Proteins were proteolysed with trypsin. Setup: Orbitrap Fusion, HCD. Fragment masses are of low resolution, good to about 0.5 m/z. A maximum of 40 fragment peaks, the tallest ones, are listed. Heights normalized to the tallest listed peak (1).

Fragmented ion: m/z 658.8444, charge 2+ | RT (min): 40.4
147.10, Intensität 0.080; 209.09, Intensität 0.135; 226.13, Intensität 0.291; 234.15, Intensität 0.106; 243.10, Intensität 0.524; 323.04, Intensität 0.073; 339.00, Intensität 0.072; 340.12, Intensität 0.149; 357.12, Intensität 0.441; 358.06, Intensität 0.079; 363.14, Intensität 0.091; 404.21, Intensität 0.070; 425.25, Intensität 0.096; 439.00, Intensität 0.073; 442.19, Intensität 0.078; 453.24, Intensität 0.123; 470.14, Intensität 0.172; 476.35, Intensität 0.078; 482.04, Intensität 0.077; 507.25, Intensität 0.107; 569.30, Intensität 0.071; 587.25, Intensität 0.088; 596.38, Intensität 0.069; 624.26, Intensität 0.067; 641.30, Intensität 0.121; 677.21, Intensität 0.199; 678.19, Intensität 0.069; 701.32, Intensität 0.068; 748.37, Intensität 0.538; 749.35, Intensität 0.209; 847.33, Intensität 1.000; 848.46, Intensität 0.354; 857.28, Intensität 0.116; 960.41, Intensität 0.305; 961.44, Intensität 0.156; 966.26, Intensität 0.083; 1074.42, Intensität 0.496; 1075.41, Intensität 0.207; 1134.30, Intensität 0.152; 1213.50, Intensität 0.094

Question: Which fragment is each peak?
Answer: 147.10 = y1, 234.15 = y2, 363.14 = y3, 476.35 = y4, 677.21 = y6, 748.37 = y7, 847.33 = y8, 960.41 = y9, 1074.42 = y10, 243.10 = b2, 357.12 = b3, 470.14 = b4, 569.30 = b5, 226.13 = b2-NH3, 339.00 = b3-H2O, 340.12 = b3-NH3, 453.24 = b4-NH3, 442.19 = a4, 358.06 = b3 13C, 678.19 = y6 13C, 749.35 = y7 13C, 848.46 = y8 13C, 961.44 = y9 13C, 1075.41 = y10 13C

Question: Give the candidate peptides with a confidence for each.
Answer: NQNIVASNIESK (prob. 99%)

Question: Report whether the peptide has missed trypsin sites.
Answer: Zero.